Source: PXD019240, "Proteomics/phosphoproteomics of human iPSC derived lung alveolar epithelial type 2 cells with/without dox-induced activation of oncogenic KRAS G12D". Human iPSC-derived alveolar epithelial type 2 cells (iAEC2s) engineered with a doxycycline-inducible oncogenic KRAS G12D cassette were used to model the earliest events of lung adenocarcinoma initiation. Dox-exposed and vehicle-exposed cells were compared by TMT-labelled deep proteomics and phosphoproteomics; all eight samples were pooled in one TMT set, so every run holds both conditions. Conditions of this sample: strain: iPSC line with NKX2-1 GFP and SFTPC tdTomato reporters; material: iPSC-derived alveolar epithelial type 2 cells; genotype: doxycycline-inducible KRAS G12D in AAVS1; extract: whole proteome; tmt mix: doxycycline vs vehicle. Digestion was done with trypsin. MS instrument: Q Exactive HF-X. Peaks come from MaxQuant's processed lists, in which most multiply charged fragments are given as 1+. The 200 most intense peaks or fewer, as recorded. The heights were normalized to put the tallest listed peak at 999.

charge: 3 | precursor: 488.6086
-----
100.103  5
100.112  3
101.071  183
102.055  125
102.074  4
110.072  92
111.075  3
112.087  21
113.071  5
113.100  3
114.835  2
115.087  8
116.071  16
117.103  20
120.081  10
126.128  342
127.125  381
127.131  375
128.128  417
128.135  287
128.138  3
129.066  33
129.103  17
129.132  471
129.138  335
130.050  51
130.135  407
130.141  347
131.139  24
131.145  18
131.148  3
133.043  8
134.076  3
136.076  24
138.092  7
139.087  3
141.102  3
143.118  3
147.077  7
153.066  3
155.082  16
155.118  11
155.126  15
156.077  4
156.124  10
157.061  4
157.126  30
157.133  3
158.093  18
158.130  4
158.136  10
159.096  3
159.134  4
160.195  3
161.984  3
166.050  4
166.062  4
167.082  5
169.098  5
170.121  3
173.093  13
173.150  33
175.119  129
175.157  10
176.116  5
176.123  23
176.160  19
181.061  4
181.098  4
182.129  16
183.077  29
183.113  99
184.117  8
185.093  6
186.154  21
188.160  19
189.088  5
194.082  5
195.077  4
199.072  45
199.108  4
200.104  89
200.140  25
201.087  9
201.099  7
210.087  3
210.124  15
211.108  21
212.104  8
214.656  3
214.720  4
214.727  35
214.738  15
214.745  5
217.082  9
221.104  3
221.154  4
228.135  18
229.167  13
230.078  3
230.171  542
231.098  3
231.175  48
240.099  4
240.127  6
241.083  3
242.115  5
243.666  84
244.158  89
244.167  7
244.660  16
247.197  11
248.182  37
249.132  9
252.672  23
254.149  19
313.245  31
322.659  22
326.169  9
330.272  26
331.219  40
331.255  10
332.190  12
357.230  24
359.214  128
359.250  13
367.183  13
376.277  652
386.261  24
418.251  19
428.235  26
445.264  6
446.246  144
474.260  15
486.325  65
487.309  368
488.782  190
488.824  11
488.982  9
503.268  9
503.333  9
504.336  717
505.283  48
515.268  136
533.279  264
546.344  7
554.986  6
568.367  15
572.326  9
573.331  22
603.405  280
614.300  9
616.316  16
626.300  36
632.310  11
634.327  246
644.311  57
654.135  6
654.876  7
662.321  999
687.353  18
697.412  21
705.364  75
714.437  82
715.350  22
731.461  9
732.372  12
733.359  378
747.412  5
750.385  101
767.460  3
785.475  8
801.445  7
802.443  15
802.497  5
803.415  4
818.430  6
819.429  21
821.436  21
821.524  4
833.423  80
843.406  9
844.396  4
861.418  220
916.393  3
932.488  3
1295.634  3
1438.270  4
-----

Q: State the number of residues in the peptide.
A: Residue count: 9.

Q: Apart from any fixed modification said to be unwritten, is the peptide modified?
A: Yes, it bears a TMT 6/10/11-plex tag on the N-terminus and a TMT 6/10/11-plex tag on K9.

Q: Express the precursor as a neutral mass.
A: (m/z − 1.00728) × 3 = 1462.804 Da.

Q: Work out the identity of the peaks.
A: 376.277 y1 +K(tmt) | 504.336 y2 +Q | 252.672 y2++ | 603.405 y3 +V | 731.461 y4 +Q | 802.497 y5 +A | 359.214 b1 +(tmt)-E | 446.246 b2 +S | 533.279 b3 +S | 662.321 b4 +E | 733.359 b5 +A | 861.418 b6 +Q | 359.250 y1-NH3 | 486.325 y2-H2O | 244.158 y2-NH3++ | 714.437 y4-NH3 | 785.475 y5-NH3 | 428.235 b2-H2O | 515.268 b3-H2O | 644.311 b4-H2O | 715.350 b5-H2O | 843.406 b6-H2O | 844.396 b6-NH3 | 331.219 a1 | 418.251 a2 | 505.283 a3 | 634.327 a4 | 705.364 a5 | 833.423 a6 | 173.093 EA-CO internal | 183.077 EA-H2O internal | 189.088 SE-CO internal | 199.072 SE-H2O internal | 200.104 AQ internal | 200.140 QV-CO internal | 201.087 EA internal | 217.082 SE internal | 228.135 QV internal | 101.071 Q immonium | 102.055 E immonium | 230.171 whole tag | 126.128 reporter ion | 127.125 reporter ion | 127.131 reporter ion | 128.128 reporter ion | 128.135 reporter ion | 128.138 reporter ion | 129.132 reporter ion | 129.138 reporter ion | 130.135 reporter ion | 130.141 reporter ion | 131.139 reporter ion | 131.145 reporter ion | 131.148 reporter ion | 102.074 Q immonium iso1 | 231.175 whole tag iso1 | 244.660 y2-NH3++ iso1

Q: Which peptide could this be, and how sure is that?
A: (tmt)-ESSEAQVQK(tmt)
P(correct): 0.99